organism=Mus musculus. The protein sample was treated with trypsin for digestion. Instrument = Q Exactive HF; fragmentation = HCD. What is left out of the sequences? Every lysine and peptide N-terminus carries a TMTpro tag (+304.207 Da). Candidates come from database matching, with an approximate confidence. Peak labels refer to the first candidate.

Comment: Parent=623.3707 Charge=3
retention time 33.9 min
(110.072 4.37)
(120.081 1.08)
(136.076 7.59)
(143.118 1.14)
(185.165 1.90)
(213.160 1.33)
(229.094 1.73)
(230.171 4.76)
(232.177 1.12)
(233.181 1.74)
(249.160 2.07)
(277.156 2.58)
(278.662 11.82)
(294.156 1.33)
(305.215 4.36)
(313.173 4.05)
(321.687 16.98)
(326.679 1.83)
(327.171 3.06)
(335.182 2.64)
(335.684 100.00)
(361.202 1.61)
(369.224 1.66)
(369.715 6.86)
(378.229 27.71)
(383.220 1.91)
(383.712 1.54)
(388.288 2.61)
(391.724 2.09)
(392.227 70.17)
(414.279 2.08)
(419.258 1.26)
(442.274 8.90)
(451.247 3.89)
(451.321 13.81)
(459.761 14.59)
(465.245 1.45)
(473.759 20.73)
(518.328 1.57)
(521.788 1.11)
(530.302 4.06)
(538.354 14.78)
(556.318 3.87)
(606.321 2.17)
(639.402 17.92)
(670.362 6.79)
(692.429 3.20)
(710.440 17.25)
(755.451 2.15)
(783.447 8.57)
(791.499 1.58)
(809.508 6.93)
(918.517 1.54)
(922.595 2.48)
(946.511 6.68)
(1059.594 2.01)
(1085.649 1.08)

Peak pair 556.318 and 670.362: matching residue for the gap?
Gap: 114.044 | Match: asparagine (N) | Residue mass: 114.043

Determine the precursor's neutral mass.
1867.090 Da, obtained as 3 × (m/z − 1.00728).

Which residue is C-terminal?
Residue: lysine (K).

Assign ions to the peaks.
451.321 = y1+ +K | 538.354 = y2+ +S | 639.402 = y3+ +T | 710.440 = y4+ +A | 809.508 = y5+ +V | 922.595 = y6+ +L | 1085.649 = y7+ +Y | 442.274 = b1+ +H | 556.318 = b2+ +N | 278.662 = b2++ | 670.362 = b3+ +N | 335.684 = b3++ | 783.447 = b4+ +L | 392.227 = b4++ | 946.511 = b5+ +Y | 473.759 = b5++ | 1059.594 = b6+ +L | 530.302 = b6++ | 692.429 = y4-H2O+ | 791.499 = y5-H2O+ | 326.679 = b3-H2O++ | 327.171 = b3-NH3++ | 383.220 = b4-H2O++ | 383.712 = b4-NH3++ | 465.245 = b5-NH3++ | 521.788 = b6-NH3++ | 414.279 = a1+ | 755.451 = a4+ | 918.517 = a5+ | 185.165 = int LV-CO | 213.160 = int LV | 229.094 = int NN | 249.160 = int LY-CO | 277.156 = int LY | 110.072 = immonium H | 136.076 = immonium Y | 305.215 = whole tag

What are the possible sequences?
1. HNNLYLVATSK [high, 99%]